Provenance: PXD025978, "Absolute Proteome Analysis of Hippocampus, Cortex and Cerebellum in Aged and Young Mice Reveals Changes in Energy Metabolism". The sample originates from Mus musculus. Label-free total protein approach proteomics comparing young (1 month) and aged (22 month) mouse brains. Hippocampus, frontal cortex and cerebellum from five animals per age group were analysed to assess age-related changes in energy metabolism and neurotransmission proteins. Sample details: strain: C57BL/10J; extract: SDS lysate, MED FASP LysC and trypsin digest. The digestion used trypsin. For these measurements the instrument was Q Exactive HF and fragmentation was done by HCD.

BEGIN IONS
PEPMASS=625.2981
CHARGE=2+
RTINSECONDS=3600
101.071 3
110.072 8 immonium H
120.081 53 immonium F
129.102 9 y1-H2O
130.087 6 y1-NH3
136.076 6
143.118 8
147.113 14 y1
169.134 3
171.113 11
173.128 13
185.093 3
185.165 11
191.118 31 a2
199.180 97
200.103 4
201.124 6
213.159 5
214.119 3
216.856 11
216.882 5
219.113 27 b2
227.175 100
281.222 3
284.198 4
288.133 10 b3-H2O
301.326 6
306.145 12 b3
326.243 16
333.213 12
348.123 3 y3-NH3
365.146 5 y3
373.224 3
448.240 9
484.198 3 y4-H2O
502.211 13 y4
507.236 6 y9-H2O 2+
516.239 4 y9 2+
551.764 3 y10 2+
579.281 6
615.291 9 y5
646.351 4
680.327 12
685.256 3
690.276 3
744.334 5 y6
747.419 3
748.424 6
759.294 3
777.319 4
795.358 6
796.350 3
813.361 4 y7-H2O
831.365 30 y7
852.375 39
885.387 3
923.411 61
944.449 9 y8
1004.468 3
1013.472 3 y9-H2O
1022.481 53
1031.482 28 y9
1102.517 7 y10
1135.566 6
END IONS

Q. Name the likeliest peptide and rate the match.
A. FASLSELHCDK (prob. 99%)